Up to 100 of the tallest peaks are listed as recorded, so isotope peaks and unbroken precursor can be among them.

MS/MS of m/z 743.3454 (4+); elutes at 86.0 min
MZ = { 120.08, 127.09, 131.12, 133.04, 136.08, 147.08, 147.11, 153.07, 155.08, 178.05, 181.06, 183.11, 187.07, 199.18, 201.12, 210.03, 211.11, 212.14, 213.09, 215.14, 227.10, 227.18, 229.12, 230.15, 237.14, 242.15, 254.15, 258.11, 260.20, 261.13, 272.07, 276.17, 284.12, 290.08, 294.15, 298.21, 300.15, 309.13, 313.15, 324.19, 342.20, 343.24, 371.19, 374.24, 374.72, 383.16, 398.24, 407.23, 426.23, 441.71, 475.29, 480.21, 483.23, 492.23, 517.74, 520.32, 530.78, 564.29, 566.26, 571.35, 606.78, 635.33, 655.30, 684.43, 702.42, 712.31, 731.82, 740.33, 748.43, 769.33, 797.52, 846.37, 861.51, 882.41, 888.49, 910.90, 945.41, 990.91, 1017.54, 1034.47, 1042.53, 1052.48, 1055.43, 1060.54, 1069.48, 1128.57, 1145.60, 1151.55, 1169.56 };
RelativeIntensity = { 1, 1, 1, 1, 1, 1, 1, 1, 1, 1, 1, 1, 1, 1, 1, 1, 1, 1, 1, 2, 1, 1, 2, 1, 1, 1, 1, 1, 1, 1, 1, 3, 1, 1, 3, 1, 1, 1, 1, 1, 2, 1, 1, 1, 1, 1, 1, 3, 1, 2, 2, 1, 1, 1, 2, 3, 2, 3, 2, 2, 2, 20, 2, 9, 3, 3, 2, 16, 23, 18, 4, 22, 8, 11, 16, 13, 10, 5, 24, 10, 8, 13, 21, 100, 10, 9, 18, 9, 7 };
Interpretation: GPEGPQGPP[Oxidation]GHQGPP[Oxidation]GPDEC[Carbamidomethyl]EILDIIM[Oxidation]K (prob. 35%) / something else (prob. 65%)
Measured neutral mass: 2969.352 Da
Fragment annotation: a2 (127.09), imm. C(cam) (133.04), y1 (147.11), b2 (155.08), y2-CH4SO (230.15), b3 (284.12), y2 (294.15), int ILD (342.20), y6++ (374.72), int P[Oxidation]GPD (383.16), y3 (407.23), int PP[Oxidation]GPD (480.21), y4 (520.32), b6 (566.26), y5-CH4SO (571.35), b13++ (606.78), b14++ (655.30), y6-CH4SO (684.43), b16-NH3++ (731.82), b16++ (740.33), y6 (748.43), y7-CH4SO (797.52), b18++ (846.37), y7 (861.51), b19++ (910.90), b20++ (990.91), b21++ (1055.43)

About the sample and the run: The sample comes from Homo sapiens. Sample details: clinical group: ovarian cancer metastasis; extract: ECM enrichment, urea solubilization, trypsin digest. The sample was digested using trypsin. Which instrument? Q Exactive.